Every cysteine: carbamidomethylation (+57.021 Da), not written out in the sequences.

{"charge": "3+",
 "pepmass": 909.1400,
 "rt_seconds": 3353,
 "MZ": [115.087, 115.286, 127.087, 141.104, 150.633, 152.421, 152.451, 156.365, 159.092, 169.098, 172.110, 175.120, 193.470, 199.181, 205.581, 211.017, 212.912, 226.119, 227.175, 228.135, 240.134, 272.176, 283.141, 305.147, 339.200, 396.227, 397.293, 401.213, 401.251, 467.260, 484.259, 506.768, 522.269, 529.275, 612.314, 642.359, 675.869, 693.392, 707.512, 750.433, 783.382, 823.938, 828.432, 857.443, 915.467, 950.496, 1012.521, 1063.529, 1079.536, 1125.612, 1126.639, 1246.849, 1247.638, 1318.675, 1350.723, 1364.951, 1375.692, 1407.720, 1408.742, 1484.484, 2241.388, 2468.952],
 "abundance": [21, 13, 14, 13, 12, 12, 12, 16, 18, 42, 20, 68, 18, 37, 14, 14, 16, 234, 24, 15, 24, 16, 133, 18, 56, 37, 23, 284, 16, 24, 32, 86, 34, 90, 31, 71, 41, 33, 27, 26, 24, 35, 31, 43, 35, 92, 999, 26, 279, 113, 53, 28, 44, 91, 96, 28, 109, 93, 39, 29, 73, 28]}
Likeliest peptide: SPLGPAGLGAEEPAAGPQLPSWLQPER 99%
PTMs: none; Formula: C122H189N33O38; Calculated monoisotopic mass: 2724.3871 Da; Share of listed intensity explained: 81%; Bond coverage: 14 of 26; Source protein: Protein Mis18-beta (OIP5, O43482); Location: 48-74; Species: Homo sapiens; Measured neutral mass: 2724.398 Da; Residues the ladder does not order: S1-L8, G9-E11, P13-A14, P17-Q18, P25-E26
Fragment annotation:
y8	1012.52
y3	401.21
b12	1079.54
int. PQ	226.12
int. GPQ	283.14
y9	1125.61
b16	1375.69
y11	1350.72
y12	1407.72
b11	950.50
b15	1318.68
y4	529.28
y8++	506.77
y5	642.36
y1	175.12
b14	1247.64
int. PA	169.10
y11++	675.87
int. GPQL	396.23
y15++	823.94
y7	915.47
int. PAAGPQ	522.27
b8	693.39
int. LPSW	484.26
y6	828.43
int. PSWLQ	612.31
int. PAGLGA	467.26
int. PAA	240.13
immonium W	159.09
int. GLG	228.14
int. PA-CO	141.10

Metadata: Organism: Homo sapiens. Fragmentation used: HCD.